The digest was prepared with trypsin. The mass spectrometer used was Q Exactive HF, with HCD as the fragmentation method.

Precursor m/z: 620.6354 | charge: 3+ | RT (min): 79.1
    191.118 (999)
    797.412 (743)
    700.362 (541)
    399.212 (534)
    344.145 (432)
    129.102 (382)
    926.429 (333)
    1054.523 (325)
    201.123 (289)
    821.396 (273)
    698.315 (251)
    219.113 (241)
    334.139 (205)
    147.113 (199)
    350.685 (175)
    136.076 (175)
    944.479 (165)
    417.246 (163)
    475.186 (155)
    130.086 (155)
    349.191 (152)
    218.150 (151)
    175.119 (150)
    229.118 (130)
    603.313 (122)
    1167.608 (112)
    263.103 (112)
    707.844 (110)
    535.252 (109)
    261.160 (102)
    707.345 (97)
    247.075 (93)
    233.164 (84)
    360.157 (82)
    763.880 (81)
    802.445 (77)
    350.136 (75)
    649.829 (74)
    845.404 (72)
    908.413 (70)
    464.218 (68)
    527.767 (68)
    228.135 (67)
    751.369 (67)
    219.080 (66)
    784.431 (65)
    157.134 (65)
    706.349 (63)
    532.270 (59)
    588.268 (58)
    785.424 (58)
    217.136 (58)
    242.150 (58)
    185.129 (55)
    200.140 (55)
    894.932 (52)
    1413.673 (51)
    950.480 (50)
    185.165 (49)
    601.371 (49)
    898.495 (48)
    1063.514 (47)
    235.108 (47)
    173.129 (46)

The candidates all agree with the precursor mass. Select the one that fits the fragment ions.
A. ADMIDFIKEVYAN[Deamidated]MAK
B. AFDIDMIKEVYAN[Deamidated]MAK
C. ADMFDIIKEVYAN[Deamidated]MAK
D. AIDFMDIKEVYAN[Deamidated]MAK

Best fit: B
b and y ion matches: 13 for A, 19 for B, 13 for C and 16 for D.

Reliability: secure
Fragment assignments: 129.102 (y1-H2O), 130.086 (y1-NH3), 136.076 (immonium Y), 147.113 (y1), 191.118 (a2), 200.140 (y2-H2O), 201.123 (y2-NH3), 218.150 (y2), 219.080 (internal-DM-CO), 219.113 (b2), 229.118 (internal-DI), 235.108 (internal-YA), 247.075 (internal-DM), 263.103 (internal-FD), 334.139 (b3), 344.145 (internal-DID), 349.191 (y3), 350.136 (internal-YAN[Deamidated]), 360.157 (internal-IDM), 464.218 (y4), 475.186 (internal-DIDM), 527.767 (y9(2+)), 535.252 (y5), 649.829 (y11(2+)), 698.315 (y6), 707.345 (y12(2+)), 707.844 (y12(2+) 13C), 763.880 (y13(2+)), 821.396 (y14(2+)), 894.932 (y15(2+)), 908.413 (y8-H2O), 926.429 (y8), 1054.523 (y9), 1063.514 (b9), 1167.608 (y10), 1413.673 (y12)